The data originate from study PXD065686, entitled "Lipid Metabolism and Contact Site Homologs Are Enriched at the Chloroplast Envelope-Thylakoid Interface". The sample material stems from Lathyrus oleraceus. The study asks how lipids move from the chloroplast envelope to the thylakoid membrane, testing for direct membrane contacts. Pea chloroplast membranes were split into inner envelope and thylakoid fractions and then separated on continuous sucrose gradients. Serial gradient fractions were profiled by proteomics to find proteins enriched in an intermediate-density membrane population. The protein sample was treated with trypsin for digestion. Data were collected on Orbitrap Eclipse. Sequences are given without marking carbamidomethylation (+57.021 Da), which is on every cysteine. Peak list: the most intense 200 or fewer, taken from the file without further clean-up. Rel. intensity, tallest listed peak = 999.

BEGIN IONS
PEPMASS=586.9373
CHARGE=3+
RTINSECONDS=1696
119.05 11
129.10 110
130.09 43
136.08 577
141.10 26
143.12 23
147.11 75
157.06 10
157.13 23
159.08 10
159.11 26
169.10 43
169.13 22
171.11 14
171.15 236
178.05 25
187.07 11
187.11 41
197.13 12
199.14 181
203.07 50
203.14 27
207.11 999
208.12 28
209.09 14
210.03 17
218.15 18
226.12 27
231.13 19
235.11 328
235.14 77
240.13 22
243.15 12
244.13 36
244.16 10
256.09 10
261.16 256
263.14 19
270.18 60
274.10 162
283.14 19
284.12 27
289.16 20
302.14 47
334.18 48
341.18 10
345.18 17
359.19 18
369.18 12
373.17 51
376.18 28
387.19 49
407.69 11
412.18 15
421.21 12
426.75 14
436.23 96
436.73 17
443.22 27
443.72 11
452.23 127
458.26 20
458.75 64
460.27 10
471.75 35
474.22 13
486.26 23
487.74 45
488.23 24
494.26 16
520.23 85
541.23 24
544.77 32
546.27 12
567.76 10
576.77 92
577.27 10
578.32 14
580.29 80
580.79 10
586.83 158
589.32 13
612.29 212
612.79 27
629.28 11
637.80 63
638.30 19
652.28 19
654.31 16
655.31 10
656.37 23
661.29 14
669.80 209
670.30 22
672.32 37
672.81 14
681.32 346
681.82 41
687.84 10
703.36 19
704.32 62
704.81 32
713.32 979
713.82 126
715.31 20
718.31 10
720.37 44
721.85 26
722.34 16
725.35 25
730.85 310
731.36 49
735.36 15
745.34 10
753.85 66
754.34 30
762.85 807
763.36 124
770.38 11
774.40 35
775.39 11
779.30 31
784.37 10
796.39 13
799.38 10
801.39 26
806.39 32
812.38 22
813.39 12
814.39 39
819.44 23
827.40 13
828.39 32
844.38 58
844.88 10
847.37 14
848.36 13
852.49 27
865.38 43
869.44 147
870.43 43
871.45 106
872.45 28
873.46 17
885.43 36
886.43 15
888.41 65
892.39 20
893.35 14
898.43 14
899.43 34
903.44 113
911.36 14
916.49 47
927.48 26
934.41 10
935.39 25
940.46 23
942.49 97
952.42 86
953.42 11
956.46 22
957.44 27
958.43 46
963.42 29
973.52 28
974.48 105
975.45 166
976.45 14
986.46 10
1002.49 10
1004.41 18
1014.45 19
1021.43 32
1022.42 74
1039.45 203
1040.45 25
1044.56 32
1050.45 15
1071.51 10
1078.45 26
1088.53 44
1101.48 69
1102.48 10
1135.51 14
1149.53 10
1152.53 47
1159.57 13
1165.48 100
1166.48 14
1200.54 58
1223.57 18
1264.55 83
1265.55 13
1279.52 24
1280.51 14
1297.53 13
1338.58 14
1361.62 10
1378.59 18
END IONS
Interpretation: AYVSDALSSGRM(ox)EDNK
Reliability: high
PTMs: oxidation on M12 | Calculated mass: 1757.7890 Da | Explained intensity: 67% | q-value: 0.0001 | Observed mass: 1757.790 Da
Identified fragments:
* 207.11 = a2
* 713.32 = y13^2
* 762.85 = y14^2
* 136.08 = Y immonium
* 681.32 = y13-CH4SO^2
* 235.11 = b2
* 730.85 = y14-CH4SO^2
* 261.16 = y2
* 612.29 = y11^2
* 669.80 = y12^2
* 1039.45 = y9
* 975.45 = y9-CH4SO
* 274.10 = int(SDA)
* 713.82 = y13^2 isotope
* 763.36 = y14^2 isotope
* 129.10 = y1-H2O
* 576.77 = y10^2
* 952.42 = y8
* 520.23 = y9^2
* 580.29 = y11-CH4SO^2
* 235.14 = int(YV-CO)
* 147.11 = y1
* 1022.42 = y9-NH3
* 753.85 = y14-H2O^2
* 637.80 = y12-CH4SO^2
* 704.32 = y13-H2O^2
* 844.38 = y15^2
* 373.17 = int(VSDA)
* 203.07 = int(SD)
* 387.19 = int(SDAL)
* 731.36 = y14-CH4SO^2 isotope
* 334.18 = b3
* 1152.53 = y10
* 302.14 = int(VSD)
* 1088.53 = y10-CH4SO
* 169.10 = int(VS-H2O)
* 865.38 = y7
* 130.09 = y1-NH3
* 187.11 = int(VS)
* 681.82 = y13-CH4SO^2 isotope
* 244.13 = y2-NH3
* 1021.43 = y9-H2O
* 544.77 = y10-CH4SO^2
* 704.81 = y13-NH3^2
* 754.34 = y14-NH3^2
* 208.12 = a2 isotope
* 376.18 = y3
* 612.79 = y11^2 isotope
* 284.12 = int(VSD-H2O)
* 159.11 = int(VS-CO)
* 801.39 = y7-CH4SO
* 935.39 = y8-NH3
* 1040.45 = y9 isotope
* 488.23 = y9-CH4SO^2
* 812.38 = y15-CH4SO^2
* 670.30 = y12^2 isotope
* 638.30 = y12-CH4SO^2 isotope
* 263.14 = int(YV)
* 1223.57 = y11
* 359.19 = int(ALSS)
* 345.18 = int(LSSG)
* 661.29 = y12-NH3^2
* 847.37 = y7-H2O
* 1135.51 = y10-NH3
* 976.45 = y9-CH4SO isotope
* 1159.57 = y11-CH4SO
* 848.36 = y7-NH3
* 421.21 = b4
* 243.15 = y2-H2O
* 187.07 = int(DA)
* 953.42 = y8 isotope
* 256.09 = int(SDA-H2O)
* 580.79 = y11-CH4SO^2 isotope
* 934.41 = y8-H2O
* 577.27 = y10^2 isotope
* 844.88 = y15^2 isotope
* 567.76 = y10-H2O^2
* 159.08 = int(DA-CO)